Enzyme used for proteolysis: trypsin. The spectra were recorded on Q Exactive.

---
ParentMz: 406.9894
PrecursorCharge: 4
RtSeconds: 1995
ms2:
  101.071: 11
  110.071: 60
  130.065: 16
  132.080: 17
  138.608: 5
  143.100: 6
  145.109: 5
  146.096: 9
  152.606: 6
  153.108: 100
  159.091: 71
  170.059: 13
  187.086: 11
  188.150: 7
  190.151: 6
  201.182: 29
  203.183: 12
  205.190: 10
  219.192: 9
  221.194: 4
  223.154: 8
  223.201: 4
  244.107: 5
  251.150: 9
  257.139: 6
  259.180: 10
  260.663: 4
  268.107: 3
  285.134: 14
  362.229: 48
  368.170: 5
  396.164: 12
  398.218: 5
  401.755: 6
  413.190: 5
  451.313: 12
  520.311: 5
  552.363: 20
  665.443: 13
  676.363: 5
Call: [+304.2054]-GWQFHLTK[+304.2054] (high)
Chemical formula: C63[13C]14H117N19[15N]2O17
Calculated mass: 1623.9347 Da
Mass error: -3.8 ppm
Explained intensity: 42%
Neutral mass: 1623.928 Da
Fragment ions:
* 159.091 = immonium W
* 110.071 = immonium H
* 362.229 = b1
* 552.363 = y2
* 665.443 = y3
* 451.313 = y1
* 101.071 = immonium Q
* 401.755 = y4++
* 413.190 = internal-QFH
* 520.311 = a2
* 676.363 = b3